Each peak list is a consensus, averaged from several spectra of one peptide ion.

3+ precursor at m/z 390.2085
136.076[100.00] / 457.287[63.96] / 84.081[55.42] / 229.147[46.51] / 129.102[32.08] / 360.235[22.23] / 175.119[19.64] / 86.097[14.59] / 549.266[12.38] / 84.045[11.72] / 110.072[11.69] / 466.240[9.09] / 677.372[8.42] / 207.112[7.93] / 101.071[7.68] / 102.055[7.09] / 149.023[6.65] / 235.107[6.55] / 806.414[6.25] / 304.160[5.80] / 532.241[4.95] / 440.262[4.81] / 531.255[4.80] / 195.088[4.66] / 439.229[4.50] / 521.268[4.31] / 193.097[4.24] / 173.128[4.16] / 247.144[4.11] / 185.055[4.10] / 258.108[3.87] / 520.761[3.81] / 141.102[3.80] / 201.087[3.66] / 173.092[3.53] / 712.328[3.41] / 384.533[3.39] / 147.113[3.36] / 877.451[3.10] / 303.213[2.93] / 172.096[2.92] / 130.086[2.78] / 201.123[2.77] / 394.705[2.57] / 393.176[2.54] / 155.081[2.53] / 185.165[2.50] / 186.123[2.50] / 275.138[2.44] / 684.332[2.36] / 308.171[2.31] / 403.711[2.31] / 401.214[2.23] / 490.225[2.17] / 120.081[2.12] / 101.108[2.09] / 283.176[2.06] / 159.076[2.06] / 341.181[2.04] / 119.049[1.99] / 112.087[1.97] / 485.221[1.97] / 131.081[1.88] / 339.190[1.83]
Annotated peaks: 175.119 y1+; 303.213 y2+; 360.235 y3+; 457.287 y4+; 229.147 y4++; 677.372 y6+; 339.190 y6++; 806.414 y7+; 403.711 y7++; 877.451 y8+; 439.229 y8++; 520.761 y9++; 549.266 b5+; 275.138 b5++; 712.328 b6+; 440.262 y4-NH3+; 394.705 y7-H2O++; 531.255 b5-H2O+; 532.241 b5-NH3+; 101.108 a1+; 521.268 a5+; 684.332 a6+; 384.533 precursor-NH3+++; 155.081 internal-PG; 173.092 internal-AE-CO; 186.123 internal-GK; 201.087 internal-AE; 207.112 internal-YA-CO; 235.107 internal-YA; 258.108 internal-AEG; 283.176 internal-PGK; 84.045 immonium E-H2O; 84.081 immonium K-NH3; 102.055 immonium E; 112.087 immonium R-NH3; 136.076 immonium Y
Suggested sequence: KYAEGYPGKR
Estimated probability: 99%
Backbone bonds with an ion: 9 of 9 | Order taken from the database: none

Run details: organism=Escherichia coli. Fragmentation | HCD.